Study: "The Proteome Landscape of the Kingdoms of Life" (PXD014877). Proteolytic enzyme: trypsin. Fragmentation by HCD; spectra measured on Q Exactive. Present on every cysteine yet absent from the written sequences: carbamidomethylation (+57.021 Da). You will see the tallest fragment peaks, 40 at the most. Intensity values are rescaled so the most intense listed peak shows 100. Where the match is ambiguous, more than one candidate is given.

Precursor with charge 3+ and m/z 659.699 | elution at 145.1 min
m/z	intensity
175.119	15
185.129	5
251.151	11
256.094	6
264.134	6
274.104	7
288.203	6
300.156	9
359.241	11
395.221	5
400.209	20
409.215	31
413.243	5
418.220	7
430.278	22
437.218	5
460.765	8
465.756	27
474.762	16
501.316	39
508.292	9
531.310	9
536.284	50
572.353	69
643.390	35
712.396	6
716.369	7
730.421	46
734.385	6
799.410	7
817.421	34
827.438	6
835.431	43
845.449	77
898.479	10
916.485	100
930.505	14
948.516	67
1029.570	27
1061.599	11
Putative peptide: LHEGVPTTLIADSAAAAAIR
Posterior probability: 99%
Formula: C86H145N25O28; Calculated monoisotopic mass: 1976.0691 Da; Explained intensity: 94%; Organism: Gallus gallus; Neutral mass: 1976.075 Da; Peptide ends: one end was not made by the enzyme
Fragment annotation: 175.119 y1, 185.129 int. IA, 251.151 b2, 256.094 int. ADS-H2O, 274.104 int. ADS, 288.203 y2, 300.156 int. PTT, 359.241 y3, 409.215 b8-H2O++, 413.243 int. PTTL, 418.220 b8++, 430.278 y4, 437.218 b4, 465.756 b9-H2O++, 474.762 b9++, 501.316 y5, 508.292 a5, 531.310 b10++, 536.284 b5, 572.353 y6, 643.390 y7, 716.369 b7-H2O, 730.421 y8, 734.385 b7, 817.421 b8-H2O, 827.438 y9-H2O, 835.431 b8, 845.449 y9, 898.479 y10-H2O, 916.485 y10, 930.505 b9-H2O, 948.516 b9, 1029.570 y11, 1061.599 b10